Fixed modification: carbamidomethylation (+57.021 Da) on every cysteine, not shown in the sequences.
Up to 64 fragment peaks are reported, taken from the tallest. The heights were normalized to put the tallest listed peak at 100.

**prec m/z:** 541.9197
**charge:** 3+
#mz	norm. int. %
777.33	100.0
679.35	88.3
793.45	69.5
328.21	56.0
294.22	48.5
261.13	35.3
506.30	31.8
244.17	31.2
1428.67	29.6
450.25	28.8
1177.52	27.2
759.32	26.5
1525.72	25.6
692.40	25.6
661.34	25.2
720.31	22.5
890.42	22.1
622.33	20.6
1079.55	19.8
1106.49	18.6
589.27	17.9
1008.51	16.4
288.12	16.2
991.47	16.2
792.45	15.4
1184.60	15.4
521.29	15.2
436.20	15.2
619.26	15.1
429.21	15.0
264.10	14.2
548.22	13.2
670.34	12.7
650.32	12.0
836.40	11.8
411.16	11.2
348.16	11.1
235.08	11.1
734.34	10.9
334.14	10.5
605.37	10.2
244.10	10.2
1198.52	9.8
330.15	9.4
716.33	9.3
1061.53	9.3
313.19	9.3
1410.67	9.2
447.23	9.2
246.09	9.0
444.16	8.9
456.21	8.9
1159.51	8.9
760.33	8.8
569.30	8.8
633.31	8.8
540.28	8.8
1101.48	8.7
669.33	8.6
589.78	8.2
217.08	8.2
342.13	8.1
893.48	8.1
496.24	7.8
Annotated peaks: 777.33 -> y7; 679.35 -> y7-H3PO4; 261.13 -> b2; 244.17 -> y2; 450.25 -> y4-H3PO4; 1177.52 -> y11; 759.32 -> y7-H2O; 720.31 -> y6; 890.42 -> y8; 622.33 -> y6-H3PO4; 1079.55 -> y11-H3PO4; 1106.49 -> y10; 589.27 -> y11^2; 1008.51 -> y10-H3PO4; 288.12 -> int. ADT; 991.47 -> y9; 521.29 -> y5-H3PO4; 619.26 -> y5; 548.22 -> y4; 670.34 -> b7-CH4SO; 411.16 -> y3; 348.16 -> b3; 235.08 -> int. M[Oxidation]S; 734.34 -> b7; 334.14 -> int. M[Oxidation]SV; 330.15 -> b3-H2O; 716.33 -> b7-H2O; 313.19 -> y3-H3PO4; 1159.51 -> y11-H2O; 540.28 -> y11-H3PO4^2; 217.08 -> int. DT; 893.48 -> y9-H3PO4; 496.24 -> y9^2
Putative peptide: LM[Oxidation]SVADTLGTAHS[Phospho]PK - almost certain, 99%
Modifications: oxidation on M2 and phosphorylation on S13
Elemental formula: C65H111N18O26PS
Calculated monoisotopic mass: 1622.7375 Da
Error: -0.2 ppm
Explained intensity: 55%
Bonds covered: 12 of 14
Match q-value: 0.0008
From protein: Probable E3 ubiquitin-protein ligase IRF2BPL (IRF2BPL, Q9H1B7)
Location: 627-641
Organism: Homo sapiens

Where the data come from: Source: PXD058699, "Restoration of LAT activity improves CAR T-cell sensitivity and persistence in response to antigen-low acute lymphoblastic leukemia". The sample was prepared from Homo sapiens. The proteins were cleaved with trypsin. Analysis was carried out on Q Exactive HF-X. Charge deconvolution was applied to those fragments whose charge was readable.